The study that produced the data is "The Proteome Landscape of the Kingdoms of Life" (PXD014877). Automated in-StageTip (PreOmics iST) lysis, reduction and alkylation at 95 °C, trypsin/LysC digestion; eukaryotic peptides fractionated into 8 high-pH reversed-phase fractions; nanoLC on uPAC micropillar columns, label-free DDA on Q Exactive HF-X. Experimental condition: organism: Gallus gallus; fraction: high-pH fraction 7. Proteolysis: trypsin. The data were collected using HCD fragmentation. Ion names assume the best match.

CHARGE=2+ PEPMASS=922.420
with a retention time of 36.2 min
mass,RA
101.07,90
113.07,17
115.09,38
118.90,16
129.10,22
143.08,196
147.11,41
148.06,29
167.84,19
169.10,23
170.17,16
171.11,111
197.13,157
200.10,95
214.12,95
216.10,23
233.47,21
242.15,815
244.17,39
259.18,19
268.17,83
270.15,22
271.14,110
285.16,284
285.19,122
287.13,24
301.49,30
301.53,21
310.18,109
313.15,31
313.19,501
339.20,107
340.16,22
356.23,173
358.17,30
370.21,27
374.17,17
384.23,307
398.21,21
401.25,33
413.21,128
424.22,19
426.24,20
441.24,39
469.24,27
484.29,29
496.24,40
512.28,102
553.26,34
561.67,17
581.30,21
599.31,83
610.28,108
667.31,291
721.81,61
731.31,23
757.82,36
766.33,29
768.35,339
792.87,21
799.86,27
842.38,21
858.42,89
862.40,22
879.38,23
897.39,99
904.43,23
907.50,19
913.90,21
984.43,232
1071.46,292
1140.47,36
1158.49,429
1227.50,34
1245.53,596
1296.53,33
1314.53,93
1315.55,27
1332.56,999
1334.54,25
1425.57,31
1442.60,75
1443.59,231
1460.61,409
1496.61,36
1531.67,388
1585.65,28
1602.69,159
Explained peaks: 147.11 -> y1, 310.18 -> y2, 496.24 -> y4, 553.26 -> y5, 610.28 -> y6, 667.31 -> y7, 768.35 -> y8, 897.39 -> y9, 984.43 -> y10, 1071.46 -> y11, 1158.49 -> y12, 1245.53 -> y13, 1332.56 -> y14, 1460.61 -> y15, 1531.67 -> y16, 766.33 -> y16++, 1602.69 -> y17, 143.08 -> b2, 242.15 -> b3, 313.19 -> b4, 384.23 -> b5, 512.28 -> b6, 599.31 -> b7, 129.10 -> y1-H2O, 879.38 -> y9-H2O, 1140.47 -> y12-H2O, 1227.50 -> y13-H2O, 1314.53 -> y14-H2O, 1442.60 -> y15-H2O, 1443.59 -> y15-NH3, 721.81 -> y15-H2O++, 757.82 -> y16-NH3++, 1585.65 -> y17-NH3, 842.38 -> y18-H2O++, 115.09 -> a2, 285.19 -> a4, 356.23 -> a5, 484.29 -> a6, 913.90 -> prec-NH3++, 171.11 -> internal AV, 200.10 -> internal AQ, 216.10 -> internal QS, 271.14 -> internal AAQ, 287.13 -> internal AQS, 358.17 -> internal AAQS, 374.17 -> internal AQSS, 101.07 -> immonium Q
First choice: AAVAAQSSSSSETGGGGEYK
Posterior probability: 0.99
Molecular formula: C74H118N22O33; Share of listed intensity explained: 82%; Backbone bonds with an ion: 17 of 19; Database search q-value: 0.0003; Protein: RNA-binding protein 15 (RBM15, A0A8V1ABA2); Residues: 122-141; Observed mass: 1842.825 Da; Order taken from the database: G17-E18